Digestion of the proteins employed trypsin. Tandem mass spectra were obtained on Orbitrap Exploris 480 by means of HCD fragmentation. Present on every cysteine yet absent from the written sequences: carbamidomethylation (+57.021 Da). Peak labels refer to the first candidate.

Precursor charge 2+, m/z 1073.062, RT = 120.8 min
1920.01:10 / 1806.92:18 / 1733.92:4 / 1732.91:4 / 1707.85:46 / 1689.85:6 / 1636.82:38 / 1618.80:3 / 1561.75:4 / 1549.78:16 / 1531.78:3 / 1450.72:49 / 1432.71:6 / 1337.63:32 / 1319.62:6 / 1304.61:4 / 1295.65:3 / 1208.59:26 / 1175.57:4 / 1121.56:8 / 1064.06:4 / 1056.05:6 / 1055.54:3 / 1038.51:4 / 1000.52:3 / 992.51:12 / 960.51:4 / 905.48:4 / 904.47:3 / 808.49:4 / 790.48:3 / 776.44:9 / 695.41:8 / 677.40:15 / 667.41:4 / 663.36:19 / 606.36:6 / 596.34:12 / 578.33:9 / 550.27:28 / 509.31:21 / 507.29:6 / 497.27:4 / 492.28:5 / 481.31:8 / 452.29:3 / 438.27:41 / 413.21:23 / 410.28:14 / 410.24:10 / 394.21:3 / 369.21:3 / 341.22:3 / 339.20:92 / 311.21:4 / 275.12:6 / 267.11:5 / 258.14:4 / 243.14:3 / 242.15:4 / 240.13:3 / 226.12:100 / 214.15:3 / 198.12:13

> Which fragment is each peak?
413.21 [y(3) +HEK]; 550.27 [y(4) +H]; 663.36 [y(5) +L]; 776.44 [y(6) +I]; 905.48 [y(7) +E]; 992.51 [y(8) +S]; 1121.56 [y(9) +E]; 1208.59 [y(10) +S]; 1337.63 [y(11) +E]; 1450.72 [y(12) +I]; 1549.78 [y(13) +V]; 1636.82 [y(14) +S]; 1707.85 [y(15) +A]; 1806.92 [y(16) +V]; 1920.01 [y(17) +L]; 960.51 [y(17)(2+)]; 226.12 [b(2) +PQ]; 339.20 [b(3) +L]; 438.27 [b(4) +V]; 509.31 [b(5) +A]; 596.34 [b(6) +S]; 695.41 [b(7) +V]; 808.49 [b(8) +I]; 1732.91 [b(16)]; 258.14 [y(2)-H2O]; 1319.62 [y(11)-H2O]; 1432.71 [y(12)-H2O]; 1531.78 [y(13)-H2O]; 1618.80 [y(14)-H2O]; 1689.85 [y(15)-H2O]; 492.28 [b(5)-NH3]; 578.33 [b(6)-H2O]; 677.40 [b(7)-H2O]; 790.48 [b(8)-H2O]; 198.12 [a(2)]; 311.21 [a(3)]; 410.28 [a(4)]; 481.31 [a(5)]; 667.41 [a(7)]; 1064.06 [parent-H2O(2+)]; 214.15 [QL-CO internal]; 242.15 [QL internal]; 267.11 [HE internal]; 275.12 [HH internal]; 341.22 [QLV internal]; 1733.92 [b(16) iso1]

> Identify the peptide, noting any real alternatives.
PQLVASVIESESEILHHEK, probability 99%

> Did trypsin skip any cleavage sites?
Zero missed sites.

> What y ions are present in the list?
y3, y4, y5, y6, y7, y8, y9, y10, y11, y12, y13, y14, y15, y16 and y17.

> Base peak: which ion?
m/z 226.12: b(2), the first 2 residues (PQ), charge 1+.

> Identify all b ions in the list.
b2, b3, b4, b5, b6, b7, b8 and b16.